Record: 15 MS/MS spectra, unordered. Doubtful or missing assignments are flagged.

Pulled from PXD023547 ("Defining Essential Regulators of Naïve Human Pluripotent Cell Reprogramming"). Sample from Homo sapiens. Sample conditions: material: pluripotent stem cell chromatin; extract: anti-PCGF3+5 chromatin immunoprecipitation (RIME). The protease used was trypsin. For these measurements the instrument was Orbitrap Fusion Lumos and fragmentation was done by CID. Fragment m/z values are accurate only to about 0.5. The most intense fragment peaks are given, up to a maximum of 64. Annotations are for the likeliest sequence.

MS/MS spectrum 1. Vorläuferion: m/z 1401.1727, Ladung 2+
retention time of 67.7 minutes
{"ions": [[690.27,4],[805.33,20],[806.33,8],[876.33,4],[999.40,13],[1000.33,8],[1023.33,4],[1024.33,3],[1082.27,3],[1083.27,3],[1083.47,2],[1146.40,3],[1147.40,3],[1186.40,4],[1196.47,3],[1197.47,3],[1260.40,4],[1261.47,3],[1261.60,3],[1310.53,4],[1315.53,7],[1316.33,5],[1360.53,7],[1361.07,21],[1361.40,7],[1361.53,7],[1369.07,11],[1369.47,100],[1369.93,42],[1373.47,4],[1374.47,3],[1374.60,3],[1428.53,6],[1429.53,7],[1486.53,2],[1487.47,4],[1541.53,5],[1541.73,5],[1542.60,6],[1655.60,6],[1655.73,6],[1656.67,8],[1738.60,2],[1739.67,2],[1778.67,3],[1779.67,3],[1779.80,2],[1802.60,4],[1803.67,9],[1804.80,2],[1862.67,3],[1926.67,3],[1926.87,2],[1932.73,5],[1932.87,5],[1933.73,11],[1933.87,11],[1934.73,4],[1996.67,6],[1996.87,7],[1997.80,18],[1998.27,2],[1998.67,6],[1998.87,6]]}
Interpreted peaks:
mz,ion
999.40,y8
1146.40,y9
1260.40,y10
1778.67,y14
690.27,b3
805.33,b4
876.33,b5
1023.33,b6
1186.40,b7
1315.53,b8
1428.53,b9
1541.73,b10
1655.73,b11
806.33,b4 isotope
1000.33,y8 isotope
1024.33,b6 isotope
1147.40,y9 isotope
1261.47,y10 isotope
1542.60,b10 isotope
1656.67,b11 isotope
1779.67,y14 isotope
Candidate peptides:
1. (tmtpro)-EQQN(deam)AFYEILNM(ox)PNLNEEQR, 90%
Bonds covered: 10 of 19
From protein: Immunoglobulin G-binding protein A (spa, P38507)

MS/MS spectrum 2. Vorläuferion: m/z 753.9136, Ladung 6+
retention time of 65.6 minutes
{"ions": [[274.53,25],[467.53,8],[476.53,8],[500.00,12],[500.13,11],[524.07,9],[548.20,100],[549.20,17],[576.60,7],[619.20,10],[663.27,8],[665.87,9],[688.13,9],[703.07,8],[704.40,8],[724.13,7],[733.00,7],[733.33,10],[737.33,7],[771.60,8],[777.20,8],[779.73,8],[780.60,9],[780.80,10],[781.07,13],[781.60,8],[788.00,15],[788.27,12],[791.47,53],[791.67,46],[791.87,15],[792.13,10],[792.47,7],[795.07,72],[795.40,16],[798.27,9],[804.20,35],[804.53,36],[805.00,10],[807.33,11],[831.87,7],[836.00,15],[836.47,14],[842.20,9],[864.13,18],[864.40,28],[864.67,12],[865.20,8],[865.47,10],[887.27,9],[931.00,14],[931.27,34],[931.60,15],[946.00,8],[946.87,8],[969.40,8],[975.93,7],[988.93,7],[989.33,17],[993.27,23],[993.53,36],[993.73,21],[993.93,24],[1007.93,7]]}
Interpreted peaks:
mz,ion
548.20,y2
931.27,y21³⁺
1007.93,y23³⁺
737.33,b4
864.67,b10²⁺
549.20,y2 isotope
Candidate peptides:
1. (tmtpro)-N(deam)GFIQSLK(tmtpro)DDPSQSAN(deam)VLGEAQK(tmtpro)LNDSQAPK(tmtpro), 15%
2. (tmtpro)-N(deam)GFIQSLK(tmtpro)DDPSQSANVLGEAQ(deam)K(tmtpro)LNDSQAPK(tmtpro), 10%
3. (tmtpro)-N(deam)GFIQSLK(tmtpro)DDPSQSANVLGEAQK(tmtpro)LN(deam)DSQAPK(tmtpro), 10%
4. (tmtpro)-N(deam)GFIQSLK(tmtpro)DDPSQ(deam)SANVLGEAQK(tmtpro)LNDSQAPK(tmtpro), 5%
The fragments leave the site open.

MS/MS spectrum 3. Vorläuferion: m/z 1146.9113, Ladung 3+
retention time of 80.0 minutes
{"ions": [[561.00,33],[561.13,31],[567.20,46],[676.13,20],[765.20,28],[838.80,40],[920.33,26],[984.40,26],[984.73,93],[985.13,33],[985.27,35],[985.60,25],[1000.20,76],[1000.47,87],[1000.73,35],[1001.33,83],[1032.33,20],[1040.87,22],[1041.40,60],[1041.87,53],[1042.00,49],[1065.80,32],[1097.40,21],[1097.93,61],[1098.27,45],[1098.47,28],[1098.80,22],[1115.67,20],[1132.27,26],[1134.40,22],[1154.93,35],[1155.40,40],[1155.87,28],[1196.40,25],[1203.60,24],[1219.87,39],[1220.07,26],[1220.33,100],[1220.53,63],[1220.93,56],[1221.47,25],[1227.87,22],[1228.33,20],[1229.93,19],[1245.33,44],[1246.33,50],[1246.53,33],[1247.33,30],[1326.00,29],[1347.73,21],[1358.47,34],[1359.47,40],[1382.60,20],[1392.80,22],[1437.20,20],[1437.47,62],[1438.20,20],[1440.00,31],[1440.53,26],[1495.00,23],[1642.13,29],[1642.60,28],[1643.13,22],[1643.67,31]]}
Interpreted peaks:
mz,ion
561.00,y4
676.13,y5
1000.47,y8
1245.33,y10
1358.47,y11
1220.93,y20²⁺
1437.20,y21²⁺
567.20,b2
765.20,b8²⁺
920.33,b10²⁺
984.73,b11²⁺
1041.40,b12²⁺
1097.93,b13²⁺
1154.93,b14²⁺
1219.87,b15²⁺
1326.00,b17²⁺
1382.60,b18²⁺
1440.00,b19²⁺
1228.33,y10-NH3
1440.53,b7-NH3
Candidate peptides:
1. (tmtpro)-FN(deam)K(tmtpro)DQQSAFYEILNMPNLN(deam)EEQR, 55%
2. (tmtpro)-FN(deam)K(tmtpro)DQQSAFYEILNMPN(deam)LNEEQR, 15%
3. (tmtpro)-FNK(tmtpro)DQ(deam)QSAFYEILNMPNLN(deam)EEQR, 10%
4. (tmtpro)-FNK(tmtpro)DQQ(deam)SAFYEILNMPNLN(deam)EEQR, 5%
The fragments leave the site open.
From protein: Immunoglobulin G-binding protein A (spa, P38507)

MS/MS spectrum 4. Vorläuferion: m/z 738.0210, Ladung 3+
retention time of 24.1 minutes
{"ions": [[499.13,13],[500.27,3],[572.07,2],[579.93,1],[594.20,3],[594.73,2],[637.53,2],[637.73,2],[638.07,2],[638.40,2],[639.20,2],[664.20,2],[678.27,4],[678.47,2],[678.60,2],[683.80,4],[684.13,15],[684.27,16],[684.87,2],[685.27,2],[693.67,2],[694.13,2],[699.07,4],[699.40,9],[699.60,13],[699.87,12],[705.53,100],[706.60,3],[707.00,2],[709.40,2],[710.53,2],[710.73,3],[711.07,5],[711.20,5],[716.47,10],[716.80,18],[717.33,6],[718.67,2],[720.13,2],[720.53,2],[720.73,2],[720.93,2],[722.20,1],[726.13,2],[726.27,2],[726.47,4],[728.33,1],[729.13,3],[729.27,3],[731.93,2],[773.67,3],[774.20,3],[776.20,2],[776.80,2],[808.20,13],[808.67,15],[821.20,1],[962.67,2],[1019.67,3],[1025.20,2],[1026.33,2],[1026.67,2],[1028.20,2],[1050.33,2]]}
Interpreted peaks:
mz,ion
499.13,y4
1019.67,b17²⁺
808.67,b14-H3PO4²⁺
705.53,parent-H3PO4³⁺
500.27,y4 isotope
Candidate peptides:
1. (tmtpro)-AGAGM(ox)ITQHSSNAS(ph)PINR, 85%
2. (tmtpro)-AGAGM(ox)ITQHSS(ph)NASPINR, 5%
The fragments leave the site open.
Bonds covered: 2 of 17
From protein: SAFB-like transcription modulator (SLTM, Q9NWH9)

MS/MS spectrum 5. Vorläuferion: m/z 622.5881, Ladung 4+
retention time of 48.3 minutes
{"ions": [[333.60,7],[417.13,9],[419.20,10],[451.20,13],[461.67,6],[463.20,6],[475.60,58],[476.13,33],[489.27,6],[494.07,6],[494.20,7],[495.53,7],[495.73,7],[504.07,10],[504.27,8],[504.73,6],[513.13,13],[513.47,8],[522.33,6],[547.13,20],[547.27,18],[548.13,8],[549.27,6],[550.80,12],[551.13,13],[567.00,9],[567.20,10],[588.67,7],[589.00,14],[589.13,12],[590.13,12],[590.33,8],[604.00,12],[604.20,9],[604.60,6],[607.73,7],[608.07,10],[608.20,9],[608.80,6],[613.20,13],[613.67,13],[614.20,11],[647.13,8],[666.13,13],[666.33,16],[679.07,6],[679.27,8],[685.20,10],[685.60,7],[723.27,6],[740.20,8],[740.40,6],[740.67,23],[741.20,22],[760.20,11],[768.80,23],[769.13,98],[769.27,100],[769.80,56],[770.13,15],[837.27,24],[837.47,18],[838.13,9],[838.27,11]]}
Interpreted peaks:
mz,ion
417.13,y3
647.13,y5
740.67,y10²⁺
769.27,y11²⁺
567.20,b2
666.33,b3
723.27,b4
837.27,b5
Candidate peptides:
1. (tmtpro)-VYVGNLGN(deam)N(deam)GNK(tmtpro)TELER, 55%
2. (tmtpro)-VYVGNLGNN(deam)GN(deam)K(tmtpro)TELER, 25%
3. (tmtpro)-VYVGNLGN(deam)NGN(deam)K(tmtpro)TELER, 5%
The fragments leave the site open.
From protein: Serine/arginine-rich splicing factor 3 (SRSF3, P84103)

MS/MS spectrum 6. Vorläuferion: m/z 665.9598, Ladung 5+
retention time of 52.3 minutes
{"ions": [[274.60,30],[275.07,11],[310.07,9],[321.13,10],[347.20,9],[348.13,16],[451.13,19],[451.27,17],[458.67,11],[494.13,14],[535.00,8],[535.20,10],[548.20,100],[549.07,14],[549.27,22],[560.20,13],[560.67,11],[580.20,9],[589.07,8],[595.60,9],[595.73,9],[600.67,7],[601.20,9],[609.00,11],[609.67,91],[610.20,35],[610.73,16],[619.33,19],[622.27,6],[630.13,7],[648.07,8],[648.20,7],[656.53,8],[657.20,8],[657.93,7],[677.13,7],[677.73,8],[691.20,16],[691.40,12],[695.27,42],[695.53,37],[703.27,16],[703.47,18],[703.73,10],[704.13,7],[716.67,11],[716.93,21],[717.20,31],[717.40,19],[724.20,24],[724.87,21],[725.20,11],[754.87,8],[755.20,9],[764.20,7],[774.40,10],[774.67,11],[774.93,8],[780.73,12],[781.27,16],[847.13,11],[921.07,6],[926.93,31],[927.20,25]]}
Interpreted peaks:
mz,ion
451.13,y1
548.20,y2
274.60,y2²⁺
619.33,y3
535.20,b2
847.13,b5
610.20,b9²⁺
695.27,b11²⁺
549.07,y2 isotope
Candidate peptides:
1. (tmtpro)-DDPSQSAN(deam)VLGEAQK(tmtpro)LNDSQAPK(tmtpro), 20%
2. (tmtpro)-DDPSQSANVLGEAQK(tmtpro)LN(deam)DSQAPK(tmtpro), 15%
3. (tmtpro)-DDPSQ(deam)SANVLGEAQK(tmtpro)LNDSQAPK(tmtpro), 10%
4. (tmtpro)-DDPSQSANVLGEAQK(tmtpro)LNDSQ(deam)APK(tmtpro), 10%
The fragments leave the site open.

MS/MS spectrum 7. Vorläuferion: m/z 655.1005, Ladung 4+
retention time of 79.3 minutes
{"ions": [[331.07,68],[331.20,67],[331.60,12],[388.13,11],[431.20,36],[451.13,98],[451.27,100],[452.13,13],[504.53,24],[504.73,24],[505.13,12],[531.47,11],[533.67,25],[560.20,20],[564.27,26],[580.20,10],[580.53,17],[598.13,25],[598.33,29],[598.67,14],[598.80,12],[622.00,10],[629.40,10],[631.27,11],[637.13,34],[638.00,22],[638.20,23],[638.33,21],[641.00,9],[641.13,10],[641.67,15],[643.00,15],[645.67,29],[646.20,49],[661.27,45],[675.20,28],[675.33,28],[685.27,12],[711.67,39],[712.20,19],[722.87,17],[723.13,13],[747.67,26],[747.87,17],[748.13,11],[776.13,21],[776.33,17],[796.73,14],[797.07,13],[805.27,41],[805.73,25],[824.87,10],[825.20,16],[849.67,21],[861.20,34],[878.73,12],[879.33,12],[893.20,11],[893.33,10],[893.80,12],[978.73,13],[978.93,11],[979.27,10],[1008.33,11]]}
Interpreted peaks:
mz,ion
451.27,y1
564.27,y2
661.27,y3
331.07,y3²⁺
598.33,y8²⁺
747.67,y10²⁺
805.27,y11²⁺
878.73,y12²⁺
560.20,b3
675.33,b4
861.20,b5
431.20,b5²⁺
1008.33,b6
711.67,b9²⁺
776.13,b10²⁺
849.67,b11²⁺
893.20,b12²⁺
978.73,b14²⁺
452.13,y1 isotope
Candidate peptides:
1. (tmtpro)-AAIDWFDGK(glut)EFSGNPIK(tmtpro), 85%
Bonds covered: 12 of 16
From protein: RNA-binding protein FUS (FUS, P35637)

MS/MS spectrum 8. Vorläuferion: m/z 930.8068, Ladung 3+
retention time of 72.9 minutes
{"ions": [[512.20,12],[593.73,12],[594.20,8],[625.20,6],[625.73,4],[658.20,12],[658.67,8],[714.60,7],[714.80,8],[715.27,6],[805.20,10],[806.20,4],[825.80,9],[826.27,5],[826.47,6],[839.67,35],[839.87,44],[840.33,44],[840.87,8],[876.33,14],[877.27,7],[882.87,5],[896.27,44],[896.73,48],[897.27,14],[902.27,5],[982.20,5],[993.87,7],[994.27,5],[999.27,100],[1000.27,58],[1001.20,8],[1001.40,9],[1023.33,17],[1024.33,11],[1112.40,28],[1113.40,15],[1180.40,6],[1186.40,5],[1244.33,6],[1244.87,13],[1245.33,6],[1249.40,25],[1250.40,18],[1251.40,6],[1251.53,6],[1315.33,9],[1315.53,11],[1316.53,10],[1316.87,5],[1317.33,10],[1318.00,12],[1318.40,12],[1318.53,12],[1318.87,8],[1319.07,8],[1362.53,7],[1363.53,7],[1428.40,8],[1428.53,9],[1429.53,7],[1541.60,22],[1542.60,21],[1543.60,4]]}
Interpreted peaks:
mz,ion
902.27,y7
999.27,y8
1112.40,y9
1249.40,y10
625.20,y10²⁺
1362.53,y11
805.20,b4
876.33,b5
1023.33,b6
512.20,b6²⁺
1186.40,b7
593.73,b7²⁺
1315.53,b8
1428.53,b9
714.80,b9²⁺
1541.60,b10
840.33,b11²⁺
896.73,b12²⁺
1180.40,b17²⁺
1244.87,b18²⁺
658.20,y5-NH3 or b8²⁺
806.20,b4 isotope
877.27,b5 isotope
1000.27,y8 isotope
1024.33,b6 isotope
1113.40,y9 isotope
1250.40,y10 isotope
1316.53,b8 isotope
1363.53,y11 isotope
1429.53,b9 isotope
1542.60,b10 isotope
Candidate peptides:
1. (tmtpro)-EQQN(deam)AFYEILHLPNLNEEQR, 60%
2. (tmtpro)-EQQ(deam)NAFYEILHLPNLNEEQR, 20%
3. (tmtpro)-EQ(deam)QNAFYEILHLPNLNEEQR, 20%
The fragments leave the site open.
From protein: Immunoglobulin G-binding protein A (spa, P38507)

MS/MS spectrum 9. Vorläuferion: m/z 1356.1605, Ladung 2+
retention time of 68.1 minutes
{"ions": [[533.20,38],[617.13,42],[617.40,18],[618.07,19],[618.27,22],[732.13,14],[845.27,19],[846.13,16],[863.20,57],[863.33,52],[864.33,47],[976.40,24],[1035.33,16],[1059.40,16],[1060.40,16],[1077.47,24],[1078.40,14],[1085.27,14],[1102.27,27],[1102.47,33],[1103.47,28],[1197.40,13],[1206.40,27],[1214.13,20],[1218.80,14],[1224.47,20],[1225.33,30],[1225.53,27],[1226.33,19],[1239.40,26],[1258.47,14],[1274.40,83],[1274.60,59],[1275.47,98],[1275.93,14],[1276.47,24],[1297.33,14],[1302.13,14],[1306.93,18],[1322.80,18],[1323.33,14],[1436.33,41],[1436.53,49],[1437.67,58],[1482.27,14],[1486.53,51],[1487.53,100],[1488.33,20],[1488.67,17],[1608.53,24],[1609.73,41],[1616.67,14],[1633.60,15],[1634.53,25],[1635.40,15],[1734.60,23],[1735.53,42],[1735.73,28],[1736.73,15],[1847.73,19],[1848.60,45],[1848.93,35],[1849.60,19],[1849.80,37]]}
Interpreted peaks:
mz,ion
617.13,y7
732.13,y8
1102.47,y11
1274.40,y13
1486.53,y15
1633.60,y16
1734.60,y17
1847.73,y18
533.20,b2
863.20,b6
976.40,b7
1077.47,b8
1224.47,b9
1436.53,b11
1608.53,b13
1085.27,y11-NH3
1059.40,b8-H2O
1206.40,b9-H2O
845.27,y9 or b6-H2O
1078.40,b8 isotope
1103.47,y11 isotope
Candidate peptides:
1. (tmtpro)-LDGGTDITFPDGDQELDLGSAGGR at M+1, 90%
Bonds covered: 9 of 23
From protein: Probable RNA-binding protein 23 (RBM23, Q86U06)

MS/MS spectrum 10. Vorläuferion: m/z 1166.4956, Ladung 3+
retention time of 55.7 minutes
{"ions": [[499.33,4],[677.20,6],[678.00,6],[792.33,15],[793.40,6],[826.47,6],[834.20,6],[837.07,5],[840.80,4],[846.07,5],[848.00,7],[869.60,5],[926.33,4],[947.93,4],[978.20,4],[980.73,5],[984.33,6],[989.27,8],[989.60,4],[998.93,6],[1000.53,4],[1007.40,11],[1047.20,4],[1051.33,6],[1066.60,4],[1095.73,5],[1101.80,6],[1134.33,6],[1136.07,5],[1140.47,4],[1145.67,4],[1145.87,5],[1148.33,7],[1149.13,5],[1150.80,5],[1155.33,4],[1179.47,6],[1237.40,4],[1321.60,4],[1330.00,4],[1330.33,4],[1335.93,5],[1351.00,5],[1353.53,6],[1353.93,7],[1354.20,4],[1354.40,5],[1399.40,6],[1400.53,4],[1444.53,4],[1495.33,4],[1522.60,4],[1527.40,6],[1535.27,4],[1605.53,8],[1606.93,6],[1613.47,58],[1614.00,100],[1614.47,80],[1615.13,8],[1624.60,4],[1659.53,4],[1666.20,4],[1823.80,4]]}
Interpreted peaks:
mz,ion
984.33,y8
1353.53,y23²⁺
677.20,b3
792.33,b4
1823.80,b13
1399.40,b21²⁺
1614.00,b25²⁺
1605.53,b11-H2O
793.40,b4 isotope
Candidate peptides:
1. (tmtpro)-ENEN(deam)GEEEEEEAEFGEEDLFHQQGDPR, 85%
Bonds covered: 6 of 26
From protein: Lamin-B2 (LMNB2, Q03252)

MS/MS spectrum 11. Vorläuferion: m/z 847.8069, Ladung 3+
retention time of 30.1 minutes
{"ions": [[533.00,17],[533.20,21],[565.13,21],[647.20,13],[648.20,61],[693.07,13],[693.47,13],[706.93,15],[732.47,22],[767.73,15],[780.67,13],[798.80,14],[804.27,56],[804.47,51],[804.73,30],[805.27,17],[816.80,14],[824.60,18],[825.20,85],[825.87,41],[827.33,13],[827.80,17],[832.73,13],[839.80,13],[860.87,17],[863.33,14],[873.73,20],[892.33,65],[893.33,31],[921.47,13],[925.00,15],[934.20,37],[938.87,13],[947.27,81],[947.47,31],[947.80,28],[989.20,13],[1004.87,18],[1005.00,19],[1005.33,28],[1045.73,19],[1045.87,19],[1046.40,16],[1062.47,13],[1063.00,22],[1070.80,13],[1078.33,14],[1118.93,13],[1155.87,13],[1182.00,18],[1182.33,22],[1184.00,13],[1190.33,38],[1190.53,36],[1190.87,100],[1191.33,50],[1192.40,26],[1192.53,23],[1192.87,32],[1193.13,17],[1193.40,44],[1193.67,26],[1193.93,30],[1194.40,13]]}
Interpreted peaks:
mz,ion
565.13,y2
693.47,y3
892.33,y5
1078.33,y7
804.27,y9²⁺
839.80,y10²⁺
947.27,y12²⁺
1005.00,y13²⁺
1062.47,y14²⁺
533.20,b2
648.20,b3
863.33,b5
934.20,b6
732.47,b8²⁺
767.73,b9²⁺
825.20,b10²⁺
860.87,b11²⁺
925.00,b12²⁺
1045.87,b14²⁺
893.33,y5 isotope
Candidate peptides:
1. (tmtpro)-LN(deam)DSQAPK(tmtpro)ADAQQNK(tmtpro), 95%
Bonds covered: 12 of 14
From protein: Immunoglobulin G-binding protein A (spa, P38507)

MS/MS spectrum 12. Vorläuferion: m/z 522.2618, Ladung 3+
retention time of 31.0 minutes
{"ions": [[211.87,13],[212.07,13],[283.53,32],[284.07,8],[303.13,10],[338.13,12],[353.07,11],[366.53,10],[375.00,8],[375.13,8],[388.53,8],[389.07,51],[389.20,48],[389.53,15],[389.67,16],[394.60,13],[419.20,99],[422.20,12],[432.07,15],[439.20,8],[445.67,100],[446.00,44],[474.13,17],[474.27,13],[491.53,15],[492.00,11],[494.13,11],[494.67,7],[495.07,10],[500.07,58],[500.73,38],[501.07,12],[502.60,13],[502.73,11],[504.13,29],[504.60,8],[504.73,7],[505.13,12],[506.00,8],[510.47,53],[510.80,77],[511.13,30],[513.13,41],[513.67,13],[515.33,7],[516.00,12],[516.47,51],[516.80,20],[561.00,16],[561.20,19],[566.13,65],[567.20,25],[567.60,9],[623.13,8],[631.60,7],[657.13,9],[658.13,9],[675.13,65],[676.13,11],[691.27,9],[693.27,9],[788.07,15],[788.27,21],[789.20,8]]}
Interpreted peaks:
mz,ion
303.13,y2
432.07,y3
561.20,y4
675.13,y5
338.13,y5²⁺
788.27,y6
394.60,y6²⁺
500.07,y8²⁺
419.20,b1
566.13,b2
445.67,b5²⁺
502.60,b6²⁺
631.60,b8²⁺
516.47,parent-H2O³⁺
676.13,y5 isotope
789.20,y6 isotope
Candidate peptides:
1. (tmtpro)-NM(ox)PNLNEEQR, 99%
Bonds covered: 7 of 9
From protein: Immunoglobulin G-binding protein A (spa, P38507)

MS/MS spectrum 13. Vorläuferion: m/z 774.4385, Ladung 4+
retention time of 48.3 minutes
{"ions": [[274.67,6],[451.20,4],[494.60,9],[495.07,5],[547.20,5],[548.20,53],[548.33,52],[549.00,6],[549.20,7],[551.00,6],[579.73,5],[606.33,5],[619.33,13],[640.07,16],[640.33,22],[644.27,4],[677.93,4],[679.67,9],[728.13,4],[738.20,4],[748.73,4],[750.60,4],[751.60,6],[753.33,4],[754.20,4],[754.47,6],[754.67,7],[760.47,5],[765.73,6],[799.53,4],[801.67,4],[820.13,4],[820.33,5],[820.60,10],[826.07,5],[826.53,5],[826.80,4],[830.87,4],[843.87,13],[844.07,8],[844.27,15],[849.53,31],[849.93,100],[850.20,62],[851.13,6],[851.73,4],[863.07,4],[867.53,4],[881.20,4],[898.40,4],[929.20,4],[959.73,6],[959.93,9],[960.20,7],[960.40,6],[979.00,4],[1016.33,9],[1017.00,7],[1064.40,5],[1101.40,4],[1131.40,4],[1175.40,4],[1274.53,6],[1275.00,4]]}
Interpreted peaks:
mz,ion
451.20,y1
548.20,y2
619.33,y3
494.60,b7²⁺
644.27,b10²⁺
679.67,b11²⁺
1016.33,b14²⁺
959.93,b13²⁺ or y12-H2O²⁺
Candidate peptides:
1. (tmtpro)-PSQSANVLGEAQK(tmtpro)LNDSQAPK(tmtpro), 90%
Bonds covered: 7 of 20
From protein: Immunoglobulin G-binding protein A (spa, P38507)

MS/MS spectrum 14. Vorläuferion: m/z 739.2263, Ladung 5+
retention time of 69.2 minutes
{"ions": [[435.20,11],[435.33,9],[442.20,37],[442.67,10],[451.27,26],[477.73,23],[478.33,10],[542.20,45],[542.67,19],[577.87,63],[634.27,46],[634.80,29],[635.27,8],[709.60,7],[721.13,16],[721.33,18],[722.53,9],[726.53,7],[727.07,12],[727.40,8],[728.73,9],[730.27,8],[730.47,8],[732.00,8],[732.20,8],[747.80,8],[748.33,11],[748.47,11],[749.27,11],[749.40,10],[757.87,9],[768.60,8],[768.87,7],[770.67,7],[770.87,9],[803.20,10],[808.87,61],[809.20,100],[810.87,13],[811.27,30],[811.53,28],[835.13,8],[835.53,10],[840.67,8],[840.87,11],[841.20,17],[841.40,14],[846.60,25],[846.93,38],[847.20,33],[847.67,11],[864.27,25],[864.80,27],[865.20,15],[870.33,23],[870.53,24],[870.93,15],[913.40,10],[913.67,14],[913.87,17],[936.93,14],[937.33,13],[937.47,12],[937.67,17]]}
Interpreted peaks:
mz,ion
451.27,y1
442.20,y2²⁺
577.87,y5²⁺
Candidate peptides:
1. (tmtpro)-N(deam)GFIQSLK(tmtpro)DDPSQSANLLAEAK(tmtpro)K(tmtpro), 75%
2. (tmtpro)-NGFIQ(deam)SLK(tmtpro)DDPSQSANLLAEAK(tmtpro)K(tmtpro), 10%
The fragments leave the site open.
From protein: Immunoglobulin G-binding protein A (spa, P38507)

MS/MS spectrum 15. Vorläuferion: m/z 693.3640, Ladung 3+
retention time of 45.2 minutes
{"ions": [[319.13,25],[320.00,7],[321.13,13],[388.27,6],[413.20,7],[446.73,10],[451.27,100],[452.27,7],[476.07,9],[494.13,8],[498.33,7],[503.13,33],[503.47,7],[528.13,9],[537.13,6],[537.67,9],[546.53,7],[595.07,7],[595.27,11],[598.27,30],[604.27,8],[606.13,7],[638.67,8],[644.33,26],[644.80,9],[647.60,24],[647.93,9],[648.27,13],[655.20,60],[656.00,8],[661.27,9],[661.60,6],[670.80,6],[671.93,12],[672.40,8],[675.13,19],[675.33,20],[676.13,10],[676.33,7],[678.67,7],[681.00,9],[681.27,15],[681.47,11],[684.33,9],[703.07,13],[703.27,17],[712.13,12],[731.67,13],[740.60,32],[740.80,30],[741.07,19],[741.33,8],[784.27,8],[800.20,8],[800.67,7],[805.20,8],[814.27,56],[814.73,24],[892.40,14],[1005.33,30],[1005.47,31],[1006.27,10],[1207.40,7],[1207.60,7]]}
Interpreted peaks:
mz,ion
451.27,y1
598.27,y2
655.20,y3
784.27,y4
537.13,y7²⁺
892.40,b4
446.73,b4²⁺
1005.47,b5
1207.40,b7
604.27,b7²⁺
647.60,b8²⁺
712.13,b9²⁺
740.60,b10²⁺
814.27,b11²⁺
595.27,b7-H2O²⁺
703.27,b9-H2O²⁺
503.13,b5²⁺ or b2-H2O
452.27,y1 isotope
Candidate peptides:
1. (tmtpro)-SEEK(glut)ISDSEGFK(tmtpro), 90%
Bonds covered: 7 of 11
From protein: Splicing factor, proline- and glutamine-rich (SFPQ, P23246)